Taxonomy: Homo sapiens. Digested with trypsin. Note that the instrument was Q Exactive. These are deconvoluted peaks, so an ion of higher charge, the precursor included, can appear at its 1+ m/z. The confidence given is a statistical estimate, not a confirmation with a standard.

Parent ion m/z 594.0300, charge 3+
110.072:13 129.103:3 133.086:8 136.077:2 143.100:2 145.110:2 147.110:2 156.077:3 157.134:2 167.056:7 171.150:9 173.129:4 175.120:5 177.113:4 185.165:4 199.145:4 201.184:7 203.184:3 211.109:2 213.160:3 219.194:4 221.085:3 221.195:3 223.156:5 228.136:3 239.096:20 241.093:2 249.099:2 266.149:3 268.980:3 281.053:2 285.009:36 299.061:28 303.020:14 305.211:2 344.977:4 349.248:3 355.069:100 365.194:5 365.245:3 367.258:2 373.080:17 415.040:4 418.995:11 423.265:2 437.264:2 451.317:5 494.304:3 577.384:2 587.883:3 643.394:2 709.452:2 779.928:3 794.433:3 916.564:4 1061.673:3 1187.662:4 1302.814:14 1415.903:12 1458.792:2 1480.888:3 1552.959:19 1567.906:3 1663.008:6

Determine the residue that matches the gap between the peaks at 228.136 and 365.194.
The difference is 137.058, which corresponds to histidine (H), residue mass 137.059.

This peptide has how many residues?
Length: 12 residues.

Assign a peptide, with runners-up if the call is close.
1. VQHIQLLQK(+304.21)NVR 0.99

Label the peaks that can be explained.
110.072 → imm H
175.120 → y1
211.109 → b2-NH3
228.136 → b2
305.211 → cleaved tag
365.194 → b3
587.883 → y7++
643.394 → y8-NH3++
1061.673 → y6
1302.814 → y8
1415.903 → y9
1552.959 → y10